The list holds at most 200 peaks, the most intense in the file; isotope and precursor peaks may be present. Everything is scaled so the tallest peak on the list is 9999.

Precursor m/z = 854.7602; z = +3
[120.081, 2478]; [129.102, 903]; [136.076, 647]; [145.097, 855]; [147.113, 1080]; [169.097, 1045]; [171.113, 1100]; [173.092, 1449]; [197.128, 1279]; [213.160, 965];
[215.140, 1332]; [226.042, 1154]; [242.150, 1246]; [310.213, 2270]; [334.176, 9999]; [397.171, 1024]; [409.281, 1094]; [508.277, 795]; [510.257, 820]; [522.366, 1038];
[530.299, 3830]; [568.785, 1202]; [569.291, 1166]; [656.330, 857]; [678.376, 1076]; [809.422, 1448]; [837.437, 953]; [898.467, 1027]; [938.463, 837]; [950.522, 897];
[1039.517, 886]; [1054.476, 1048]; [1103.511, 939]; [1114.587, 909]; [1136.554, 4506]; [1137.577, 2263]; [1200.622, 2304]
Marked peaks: 1136.554 -> y(10), 120.081 -> Imm-F, 809.422 -> y(7), 215.140 -> a(2), 197.128 -> y(3)++, 568.785 -> y(10)++, 569.291 -> y(10)++ M+1, 147.113 -> y(1), 678.376 -> y(6), 898.467 -> b(8), 397.171 -> b(4)-H2O, 129.102 -> y(1)-H2O, 1039.517 -> y(9), 656.330 -> b(6), 938.463 -> y(8), 510.257 -> b(5)-H2O, 508.277 -> y(4)
Match: ELDGIQIELQATDPTEMGLDVFK
Confidence: 0.90
Also possible: none
Molecular formula: C112H180N26O40S; Theoretical neutral mass: 2561.2571 Da; Mass error: +0.7 ppm; Matched intensity: 39%; Bonds covered: 10 of 22; Species: Solanum lycopersicum; Neutral mass: 2561.259 Da; Order taken from the database: E1-Q6, I7-E8, L9-D13, G18-L19, V21-F22

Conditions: Biological source: Solanum lycopersicum. Sample details: strain: Micro-Tom; material: stamens from 10 mm floral buds. The sample was digested using trypsin. Instrument = Q Exactive.